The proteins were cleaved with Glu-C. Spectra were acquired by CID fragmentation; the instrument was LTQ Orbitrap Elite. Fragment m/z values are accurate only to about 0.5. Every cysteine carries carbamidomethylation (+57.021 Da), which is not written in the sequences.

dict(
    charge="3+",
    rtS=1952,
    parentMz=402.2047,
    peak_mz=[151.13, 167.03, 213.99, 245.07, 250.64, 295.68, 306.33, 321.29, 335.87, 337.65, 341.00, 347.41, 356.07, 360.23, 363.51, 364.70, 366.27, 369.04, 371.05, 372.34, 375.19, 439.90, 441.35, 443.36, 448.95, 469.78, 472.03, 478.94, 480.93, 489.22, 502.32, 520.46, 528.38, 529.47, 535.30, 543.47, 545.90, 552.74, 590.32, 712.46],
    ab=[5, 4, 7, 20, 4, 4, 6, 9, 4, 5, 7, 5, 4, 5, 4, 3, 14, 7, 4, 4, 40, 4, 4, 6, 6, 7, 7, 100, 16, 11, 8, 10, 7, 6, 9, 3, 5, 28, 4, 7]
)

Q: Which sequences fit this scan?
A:
1. TM[+15.9949]ARIQKDPE | 99%

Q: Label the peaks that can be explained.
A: 245.07 y2, 321.29 b8+++, 360.23 y3, 443.36 y7++, 478.94 y8++, 480.93 b8++, 520.46 b9-H2O++, 552.74 y9++

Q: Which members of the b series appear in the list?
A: b8.

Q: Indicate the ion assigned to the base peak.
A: m/z 478.94 = y8++; the last 8 residues (ARIQKDPE), charge 2+.

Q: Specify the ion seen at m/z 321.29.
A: m/z 321.29 represents b8+++, namely the first 8 residues (TMARIQKD), charge 3+.